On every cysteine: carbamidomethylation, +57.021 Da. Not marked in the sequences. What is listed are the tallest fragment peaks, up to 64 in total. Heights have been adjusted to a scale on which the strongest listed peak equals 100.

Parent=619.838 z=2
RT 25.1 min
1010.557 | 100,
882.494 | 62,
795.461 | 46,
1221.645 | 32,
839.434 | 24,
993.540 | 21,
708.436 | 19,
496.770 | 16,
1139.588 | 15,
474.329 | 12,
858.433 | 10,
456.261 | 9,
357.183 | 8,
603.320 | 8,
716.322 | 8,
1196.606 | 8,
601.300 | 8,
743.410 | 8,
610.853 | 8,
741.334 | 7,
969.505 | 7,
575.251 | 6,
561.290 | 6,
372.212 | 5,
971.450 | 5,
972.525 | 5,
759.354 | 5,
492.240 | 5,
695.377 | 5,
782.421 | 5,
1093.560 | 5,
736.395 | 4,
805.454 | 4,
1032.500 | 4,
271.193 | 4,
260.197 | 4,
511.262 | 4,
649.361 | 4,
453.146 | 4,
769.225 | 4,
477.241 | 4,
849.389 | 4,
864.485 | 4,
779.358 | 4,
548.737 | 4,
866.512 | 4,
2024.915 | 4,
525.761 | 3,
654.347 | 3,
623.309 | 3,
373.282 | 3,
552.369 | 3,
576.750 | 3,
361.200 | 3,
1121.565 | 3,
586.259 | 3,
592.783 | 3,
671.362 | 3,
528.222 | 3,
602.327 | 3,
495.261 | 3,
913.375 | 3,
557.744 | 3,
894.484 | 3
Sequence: VEQSSSFTLLK
Match confidence: 0.99
Alternatives: nothing close
Modifications: none
Molecular formula: C55H91N13O19
Theoretical neutral mass: 1237.6554 Da
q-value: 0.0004
Annotated peaks: [(260.197, "y2"), (373.282, "y3"), (474.329, "y4"), (496.770, "y9-H2O(2+)"), (561.290, "y10-H2O(2+)"), (708.436, "y6"), (795.461, "y7"), (864.485, "y8-H2O"), (882.494, "y8"), (1010.557, "y9"), (1139.588, "y10")]

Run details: Sampled organism(s): Phytophthora nicotianae. The protease used was trypsin. What were the spectra measured on? timsTOF Pro.